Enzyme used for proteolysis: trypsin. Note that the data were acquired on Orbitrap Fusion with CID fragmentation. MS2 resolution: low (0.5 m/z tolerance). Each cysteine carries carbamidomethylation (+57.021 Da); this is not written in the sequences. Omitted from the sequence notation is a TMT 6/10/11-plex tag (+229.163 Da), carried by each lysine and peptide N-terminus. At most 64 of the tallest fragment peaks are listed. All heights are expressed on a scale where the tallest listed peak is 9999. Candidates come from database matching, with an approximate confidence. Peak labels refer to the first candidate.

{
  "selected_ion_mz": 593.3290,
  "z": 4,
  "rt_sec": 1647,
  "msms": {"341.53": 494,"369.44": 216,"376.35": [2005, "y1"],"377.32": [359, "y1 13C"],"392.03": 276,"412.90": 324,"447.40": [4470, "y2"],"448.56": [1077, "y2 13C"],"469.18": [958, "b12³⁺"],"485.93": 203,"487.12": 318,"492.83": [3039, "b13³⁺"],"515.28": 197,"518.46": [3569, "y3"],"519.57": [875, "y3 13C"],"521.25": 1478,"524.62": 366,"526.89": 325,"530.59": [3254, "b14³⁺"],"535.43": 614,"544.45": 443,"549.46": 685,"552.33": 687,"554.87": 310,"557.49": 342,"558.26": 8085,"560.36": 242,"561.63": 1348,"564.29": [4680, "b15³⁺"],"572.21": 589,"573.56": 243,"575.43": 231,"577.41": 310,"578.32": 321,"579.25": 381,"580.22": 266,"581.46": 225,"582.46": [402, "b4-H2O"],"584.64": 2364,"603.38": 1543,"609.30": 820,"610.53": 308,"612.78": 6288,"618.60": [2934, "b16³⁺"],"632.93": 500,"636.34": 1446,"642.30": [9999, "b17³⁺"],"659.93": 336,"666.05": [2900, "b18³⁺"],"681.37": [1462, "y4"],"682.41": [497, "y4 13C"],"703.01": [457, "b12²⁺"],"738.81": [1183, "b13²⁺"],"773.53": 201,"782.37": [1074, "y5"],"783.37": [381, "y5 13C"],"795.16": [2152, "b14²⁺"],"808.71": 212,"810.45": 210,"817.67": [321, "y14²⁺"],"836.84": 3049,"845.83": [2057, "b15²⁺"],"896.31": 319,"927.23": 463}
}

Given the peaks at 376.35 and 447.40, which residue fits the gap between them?
The interval measures 71.05 and matches alanine (A), residue mass 71.04.

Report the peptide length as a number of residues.
19 amino acid residues.

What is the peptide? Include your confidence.
AVVTHSSGNHGQALTYAAK (99%)

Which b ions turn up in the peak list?
b12, b13, b14, b15, b16, b17 and b18.

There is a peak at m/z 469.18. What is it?
The signal at m/z 469.18 is annotated b12³⁺: the first 12 residues (AVVTHSSGNHGQ), charge 3+.

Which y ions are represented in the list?
y1, y2, y3, y4, y5 and y14.

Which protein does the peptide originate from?
Serine racemase (SRR, Q9GZT4), residues 78 to 96.